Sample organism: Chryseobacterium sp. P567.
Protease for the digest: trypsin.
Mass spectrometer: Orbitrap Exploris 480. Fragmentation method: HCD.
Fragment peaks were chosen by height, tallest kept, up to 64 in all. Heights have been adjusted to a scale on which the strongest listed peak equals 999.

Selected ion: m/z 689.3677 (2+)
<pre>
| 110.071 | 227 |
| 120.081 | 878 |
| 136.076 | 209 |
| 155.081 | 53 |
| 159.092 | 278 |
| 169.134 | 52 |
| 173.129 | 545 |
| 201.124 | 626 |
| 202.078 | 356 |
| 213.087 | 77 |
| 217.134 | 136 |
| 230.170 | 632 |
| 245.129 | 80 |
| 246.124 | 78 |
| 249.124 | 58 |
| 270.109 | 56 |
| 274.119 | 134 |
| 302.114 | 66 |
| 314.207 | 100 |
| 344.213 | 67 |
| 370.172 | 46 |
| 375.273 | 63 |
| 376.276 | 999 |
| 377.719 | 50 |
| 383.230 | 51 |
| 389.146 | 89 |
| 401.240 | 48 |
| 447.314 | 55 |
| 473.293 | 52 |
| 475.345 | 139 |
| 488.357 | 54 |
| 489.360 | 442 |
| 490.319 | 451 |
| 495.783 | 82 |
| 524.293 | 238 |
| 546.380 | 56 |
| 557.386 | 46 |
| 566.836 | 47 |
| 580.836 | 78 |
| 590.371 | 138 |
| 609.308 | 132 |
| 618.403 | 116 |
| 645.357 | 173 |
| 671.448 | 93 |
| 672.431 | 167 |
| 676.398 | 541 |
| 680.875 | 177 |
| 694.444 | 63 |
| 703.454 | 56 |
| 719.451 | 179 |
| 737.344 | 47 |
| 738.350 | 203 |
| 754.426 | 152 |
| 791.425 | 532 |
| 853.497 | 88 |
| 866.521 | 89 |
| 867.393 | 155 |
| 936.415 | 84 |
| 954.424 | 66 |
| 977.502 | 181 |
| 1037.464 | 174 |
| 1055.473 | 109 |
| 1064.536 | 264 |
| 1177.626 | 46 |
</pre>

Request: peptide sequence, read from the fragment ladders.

At charge 2+, a precursor m/z of 689.3677 gives a neutral mass of 1376.721 Da.

From the C-terminus, the y series, with water plus one proton (19.018) as its origin:
y1 376.276: +357.258 = K(+229.16)
y2 490.319: +114.043 = N
y3 676.398: +186.079 = W
y4 791.425: +115.027 = D
y5 977.502: +186.077 = W
y6 1064.536: +87.034 = S
y7 1177.626: +113.090 = L/I
Taking the last y ion from MH+ leaves 200.10 = a gap, perhaps L/I + S, or T + V

b ladder (N-terminus first), start = proton (1.007):
b2 201.124: +200.117 = a gap, perhaps L/I + S, or T + V
b3 314.207: +113.083 = L/I
b4 401.240: +87.033 = S

From these steps alone: (200.117 Da)LSWDWNK[TMT6plex]. L stands for leucine or isoleucine, which have the same mass.

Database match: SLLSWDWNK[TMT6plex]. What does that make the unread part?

200.117 = SL (calculated 200.116)
Whole peptide: calculated 1376.729 Da, measured 1376.721.

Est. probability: 90%
Explained peaks: 376.276 is y1; 490.319 is y2; 676.398 is y3; 791.425 is y4; 977.502 is y5; 1064.536 is y6; 1177.626 is y7; 201.124 is b2; 314.207 is b3; 401.240 is b4; 473.293 is y2-NH3; 383.230 is b4-H2O; 173.129 is a2; 389.146 is internal SWD; 159.092 is W immonium; 230.170 is tag ion